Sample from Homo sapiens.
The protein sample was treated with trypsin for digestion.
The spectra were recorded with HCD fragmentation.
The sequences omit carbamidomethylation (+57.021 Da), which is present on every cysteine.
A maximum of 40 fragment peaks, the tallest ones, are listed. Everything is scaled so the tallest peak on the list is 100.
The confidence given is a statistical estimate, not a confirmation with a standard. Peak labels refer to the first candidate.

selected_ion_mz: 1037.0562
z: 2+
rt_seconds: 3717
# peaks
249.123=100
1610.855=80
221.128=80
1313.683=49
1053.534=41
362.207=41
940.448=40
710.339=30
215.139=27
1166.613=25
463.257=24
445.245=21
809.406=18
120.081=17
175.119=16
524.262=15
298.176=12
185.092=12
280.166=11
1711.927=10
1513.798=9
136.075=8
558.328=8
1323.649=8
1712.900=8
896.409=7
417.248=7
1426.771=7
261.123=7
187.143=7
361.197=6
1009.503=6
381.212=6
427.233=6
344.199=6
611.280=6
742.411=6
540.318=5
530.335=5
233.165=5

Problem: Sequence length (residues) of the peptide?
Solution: Length: 16 residues.

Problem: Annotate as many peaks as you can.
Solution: [(249.12, "b2"), (1610.86, "y12"), (221.13, "a2"), (1313.68, "y9"), (1053.53, "y7"), (362.21, "b3"), (940.45, "y6"), (710.34, "y4"), (215.14, "internal LT"), (1166.61, "y8"), (463.26, "b4"), (445.25, "b4-H2O"), (809.41, "y5"), (120.08, "Imm-F"), (175.12, "y1"), (524.26, "y3"), (298.18, "internal PSI"), (185.09, "internal PS"), (280.17, "internal PSI-H2O"), (1513.80, "y11"), (136.08, "Imm-Y"), (558.33, "internal PSIFI"), (1712.90, "b14"), (1426.77, "y10"), (187.14, "internal LT-CO"), (361.20, "y2"), (344.20, "b3-H2O"), (742.41, "b7-H2O")]

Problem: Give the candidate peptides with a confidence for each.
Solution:
1) TFLTPSIFIIMVWYWR [99%]

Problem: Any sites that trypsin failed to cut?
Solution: There are none.